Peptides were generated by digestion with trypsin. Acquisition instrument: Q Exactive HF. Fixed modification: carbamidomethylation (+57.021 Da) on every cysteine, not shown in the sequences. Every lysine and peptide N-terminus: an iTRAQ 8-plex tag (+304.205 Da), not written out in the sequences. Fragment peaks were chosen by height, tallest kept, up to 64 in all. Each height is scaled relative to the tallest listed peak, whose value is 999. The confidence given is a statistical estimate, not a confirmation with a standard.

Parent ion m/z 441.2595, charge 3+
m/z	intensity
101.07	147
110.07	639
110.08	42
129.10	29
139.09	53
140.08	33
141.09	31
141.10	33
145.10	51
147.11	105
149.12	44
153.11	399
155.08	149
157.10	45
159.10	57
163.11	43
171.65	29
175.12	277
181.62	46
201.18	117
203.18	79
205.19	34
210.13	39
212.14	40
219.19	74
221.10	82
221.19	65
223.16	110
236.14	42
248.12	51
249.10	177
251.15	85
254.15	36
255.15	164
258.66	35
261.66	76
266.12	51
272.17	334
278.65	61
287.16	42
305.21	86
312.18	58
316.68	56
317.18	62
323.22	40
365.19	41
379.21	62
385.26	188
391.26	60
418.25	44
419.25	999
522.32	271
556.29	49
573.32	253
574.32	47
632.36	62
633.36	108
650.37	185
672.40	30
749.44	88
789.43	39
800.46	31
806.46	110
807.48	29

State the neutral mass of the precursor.
Neutral mass: 1320.757 Da; formula: (m/z − 1.00728) × 3.

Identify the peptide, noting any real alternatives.
NPGVQHLPR
P(correct): 99%
Other possibilities: n/a

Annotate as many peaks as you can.
101.07 = imm(Q) | 110.07 = imm(H) | 129.10 = int GV-CO | 155.08 = int PG | 157.10 = int GV | 175.12 = y1 | 223.16 = int HL-CO | 251.15 = int HL | 254.15 = int PGV | 255.15 = y2-NH3 | 261.66 = y4^2 | 266.12 = int QH | 272.17 = y2 | 317.18 = y5-NH3^2 | 365.19 = int VQH | 379.21 = int QHL | 385.26 = y3 | 391.26 = a1 | 419.25 = b1 | 522.32 = y4 | 573.32 = b3 | 574.32 = b8^2 | 633.36 = y5-NH3 | 650.37 = y5 | 672.40 = b4 | 749.44 = y6 | 789.43 = y7-NH3 | 800.46 = b5 | 806.46 = y7

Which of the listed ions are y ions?
y1, y2, y3, y4, y5, y6 and y7.

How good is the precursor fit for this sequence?
Using the theoretical m/z of 441.2596, one obtains an error of -0.2 ppm.

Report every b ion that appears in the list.
b1, b3, b4, b5 and b8.

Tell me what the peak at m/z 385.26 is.
Peak at m/z 385.26, assigned y3: the last 3 residues (LPR), charge 1+.